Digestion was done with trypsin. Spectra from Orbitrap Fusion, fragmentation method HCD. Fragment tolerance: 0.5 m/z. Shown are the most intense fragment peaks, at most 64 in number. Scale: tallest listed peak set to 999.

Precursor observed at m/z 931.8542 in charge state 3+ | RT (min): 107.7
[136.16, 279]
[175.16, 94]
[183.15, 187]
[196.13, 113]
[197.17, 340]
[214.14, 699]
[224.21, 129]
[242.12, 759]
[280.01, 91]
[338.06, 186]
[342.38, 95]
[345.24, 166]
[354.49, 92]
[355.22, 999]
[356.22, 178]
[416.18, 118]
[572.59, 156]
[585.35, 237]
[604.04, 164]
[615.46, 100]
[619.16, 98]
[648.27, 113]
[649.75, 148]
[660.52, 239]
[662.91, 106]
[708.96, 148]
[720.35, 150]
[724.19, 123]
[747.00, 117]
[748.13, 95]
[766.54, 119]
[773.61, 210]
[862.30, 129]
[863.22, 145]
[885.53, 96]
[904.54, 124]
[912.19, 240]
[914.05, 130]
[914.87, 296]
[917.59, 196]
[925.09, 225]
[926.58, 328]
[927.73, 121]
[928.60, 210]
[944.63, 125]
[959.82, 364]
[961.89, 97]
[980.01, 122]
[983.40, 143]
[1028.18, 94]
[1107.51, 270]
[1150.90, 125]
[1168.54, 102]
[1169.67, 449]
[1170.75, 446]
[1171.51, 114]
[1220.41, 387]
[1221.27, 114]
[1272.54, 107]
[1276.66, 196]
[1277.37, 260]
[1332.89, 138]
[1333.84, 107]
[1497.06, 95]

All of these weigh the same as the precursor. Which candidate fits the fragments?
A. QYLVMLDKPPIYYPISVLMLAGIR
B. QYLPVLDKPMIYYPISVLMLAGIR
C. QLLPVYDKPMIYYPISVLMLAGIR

Answer C: QLLPVYDKPMIYYPISVLMLAGIR. Match counts for b and y ions: 14 for A, 14 for B and 19 for C.

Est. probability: 0.98
Peak identities:
b(3)	355.22
b(2)	242.12
a(2)	214.14
y(11)	1169.67
y(21)²⁺	1220.41
y(9)	959.82
imm Y	136.16
y(6)	660.52
y(11)²⁺	585.35
y(7)	773.61
y(22)²⁺	1276.66
b(3)+i	356.22
y(3)	345.24
y(17)²⁺	983.40
y(12)	1332.89
b(2)-H2O	224.21
y(4)	416.18
y(12)+i	1333.84
b(10)-NH3	1168.54
b(16)²⁺	961.89
y(1)	175.16